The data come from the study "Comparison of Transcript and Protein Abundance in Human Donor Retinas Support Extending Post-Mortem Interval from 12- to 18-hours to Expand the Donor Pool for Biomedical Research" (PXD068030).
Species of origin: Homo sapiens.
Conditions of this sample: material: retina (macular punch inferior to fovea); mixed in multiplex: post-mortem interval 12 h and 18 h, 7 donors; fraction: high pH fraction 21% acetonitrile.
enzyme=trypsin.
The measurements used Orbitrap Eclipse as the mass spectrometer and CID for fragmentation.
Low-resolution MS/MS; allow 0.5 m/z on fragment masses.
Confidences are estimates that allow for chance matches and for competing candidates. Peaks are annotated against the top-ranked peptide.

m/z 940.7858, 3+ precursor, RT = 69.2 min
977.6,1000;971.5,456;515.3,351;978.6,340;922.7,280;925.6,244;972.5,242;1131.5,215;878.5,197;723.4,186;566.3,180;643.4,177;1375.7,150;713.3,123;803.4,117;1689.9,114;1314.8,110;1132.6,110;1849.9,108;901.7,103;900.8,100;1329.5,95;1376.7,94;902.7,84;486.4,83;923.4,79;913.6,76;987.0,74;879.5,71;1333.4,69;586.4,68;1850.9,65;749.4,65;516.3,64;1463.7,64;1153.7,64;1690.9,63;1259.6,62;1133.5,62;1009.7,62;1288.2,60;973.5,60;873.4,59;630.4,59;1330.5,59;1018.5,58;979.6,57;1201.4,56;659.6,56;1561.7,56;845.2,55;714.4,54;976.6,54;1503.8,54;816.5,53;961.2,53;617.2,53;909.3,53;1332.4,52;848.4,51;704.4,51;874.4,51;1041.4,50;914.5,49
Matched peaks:
* 515.3 = y(5)
* 643.4 = y(6)
* 803.4 = y(7)
* 971.5 = y(9)
* 486.4 = y(9)^2
* 1131.5 = y(10)
* 566.3 = y(10)^2
* 1259.6 = y(11)
* 630.4 = y(11)^2
* 723.4 = y(12)^2
* 816.5 = y(14)^2
* 922.7 = y(16)^2
* 586.4 = b(3)
* 749.4 = b(4)
* 878.5 = b(5)
* 977.6 = b(6)
* 1375.7 = b(10)
* 1561.7 = b(11)
* 1689.9 = b(12)
* 1849.9 = b(13)
* 925.6 = b(13)^2
* 1009.7 = b(15)^2
* 1153.7 = b(17)^2
* 1288.2 = b(20)^2
* 1314.8 = b(21)-H2O^2
* 516.3 = y(5) iso1
* 879.5 = b(5) iso1
* 972.5 = y(9) iso1
* 978.6 = b(6) iso1
* 1132.6 = y(10) iso1
* 1376.7 = b(10) iso1
* 1690.9 = b(12) iso1
* 1850.9 = b(13) iso1
Ranking:
* [TMTpro]-PALYEVPDGEWQC[Carbamidomethyl]PAC[Carbamidomethyl]QPATAR [firm]
Modifications: a TMTpro tag on the N-terminus, carbamidomethylation on C13 and carbamidomethylation on C16
Elemental formula: C117[13C]7H187N31[15N]2O38S2
Calculated monoisotopic mass: 2819.3332 Da
Bond coverage: 13 of 21
Protein match: Tyrosine-protein kinase BAZ1B (BAZ1B, Q9UIG0)
Residues: 1216-1237
Protein's organism: Homo sapiens
Neutral mass: 2819.336 Da